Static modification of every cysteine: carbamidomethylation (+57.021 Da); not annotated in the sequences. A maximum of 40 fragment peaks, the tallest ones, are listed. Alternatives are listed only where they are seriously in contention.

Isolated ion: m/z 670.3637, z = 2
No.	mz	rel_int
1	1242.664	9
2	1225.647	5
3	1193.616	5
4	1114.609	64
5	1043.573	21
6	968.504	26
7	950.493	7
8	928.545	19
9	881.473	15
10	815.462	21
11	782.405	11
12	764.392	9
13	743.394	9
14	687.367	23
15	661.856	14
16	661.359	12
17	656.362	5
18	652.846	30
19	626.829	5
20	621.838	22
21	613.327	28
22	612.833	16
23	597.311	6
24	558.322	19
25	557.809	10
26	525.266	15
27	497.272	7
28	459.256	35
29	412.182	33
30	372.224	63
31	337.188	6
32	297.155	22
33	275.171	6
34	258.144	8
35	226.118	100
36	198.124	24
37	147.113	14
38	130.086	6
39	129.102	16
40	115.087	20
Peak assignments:
m/z 147.113: y1
m/z 275.171: y2
m/z 372.224: y3
m/z 459.256: y4
m/z 558.322: y5
m/z 687.367: y6
m/z 815.462: y7
m/z 928.545: y8
m/z 1043.573: y9
m/z 1114.609: y10
m/z 557.809: y10^2
m/z 1242.664: y11
m/z 621.838: y11^2
m/z 226.118: b2
m/z 297.155: b3
m/z 412.182: b4
m/z 525.266: b5
m/z 782.405: b7
m/z 881.473: b8
m/z 968.504: b9
m/z 1193.616: b11
m/z 597.311: b11^2
m/z 129.102: y1-H2O
m/z 130.086: y1-NH3
m/z 258.144: y2-NH3
m/z 1225.647: y11-NH3
m/z 612.833: y11-H2O^2
m/z 613.327: y11-NH3^2
m/z 764.392: b7-H2O
m/z 950.493: b9-H2O
m/z 198.124: a2
m/z 497.272: a5
m/z 661.359: precursor-H2O^2
m/z 661.856: precursor-NH3^2
Proposed peptide: PQADLKEVSPQK
Confidence in the match: 0.99
Calculated monoisotopic mass: 1338.7143 Da
Precursor error: -1.1 ppm
Share of listed intensity explained: 90%
Observed mass: 1338.713 Da

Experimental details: Sample details: run type: standard. Tandem mass spectra were obtained by HCD. Sample: chemically synthesised peptides.